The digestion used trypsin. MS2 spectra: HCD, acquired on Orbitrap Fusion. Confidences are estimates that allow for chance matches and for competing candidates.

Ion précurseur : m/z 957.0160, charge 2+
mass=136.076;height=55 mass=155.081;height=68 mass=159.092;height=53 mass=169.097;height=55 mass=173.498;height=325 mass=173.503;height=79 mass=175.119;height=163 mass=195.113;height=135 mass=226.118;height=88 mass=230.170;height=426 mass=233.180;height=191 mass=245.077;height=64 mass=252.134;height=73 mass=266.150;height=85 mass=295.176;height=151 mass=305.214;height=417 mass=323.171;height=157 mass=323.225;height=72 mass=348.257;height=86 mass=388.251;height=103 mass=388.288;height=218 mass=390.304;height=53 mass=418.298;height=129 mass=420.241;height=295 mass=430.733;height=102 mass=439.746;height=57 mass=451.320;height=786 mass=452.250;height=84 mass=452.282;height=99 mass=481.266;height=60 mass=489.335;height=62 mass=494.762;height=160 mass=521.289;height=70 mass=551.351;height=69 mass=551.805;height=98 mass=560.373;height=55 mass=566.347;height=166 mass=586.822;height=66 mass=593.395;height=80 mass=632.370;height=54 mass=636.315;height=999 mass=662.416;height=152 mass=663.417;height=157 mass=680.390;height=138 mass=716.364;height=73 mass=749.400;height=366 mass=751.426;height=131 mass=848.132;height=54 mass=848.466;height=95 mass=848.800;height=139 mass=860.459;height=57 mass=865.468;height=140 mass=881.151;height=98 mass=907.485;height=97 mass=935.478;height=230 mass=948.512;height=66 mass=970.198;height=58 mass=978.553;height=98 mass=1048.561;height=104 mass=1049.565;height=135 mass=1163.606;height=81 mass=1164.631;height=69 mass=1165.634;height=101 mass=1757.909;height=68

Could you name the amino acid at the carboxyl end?
Lysine [K].

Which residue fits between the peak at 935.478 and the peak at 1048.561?
Between the peaks lies a gap of 113.083, matching leucine or isoleucine (L/I), for which the residue mass is 113.084.

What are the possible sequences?
* [TMTpro]-DTDIWLNANDK[TMTpro], very strong, 99%

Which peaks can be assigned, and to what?
159.09	imm. W
305.21	intact tag
420.24	b1
451.32	y1
481.27	y6-NH3 2+
521.29	b2
566.35	y2
636.32	b3
680.39	y3
749.40	b4
751.43	y4
865.47	y5
907.49	a5
935.48	b5
978.55	y6
1048.56	b6
1049.57	b6 M+1
1164.63	y7

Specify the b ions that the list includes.
b1, b2, b3, b4, b5 and b6.

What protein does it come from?
Interleukin-33 (Il33, Q66H70), residues 186 to 196.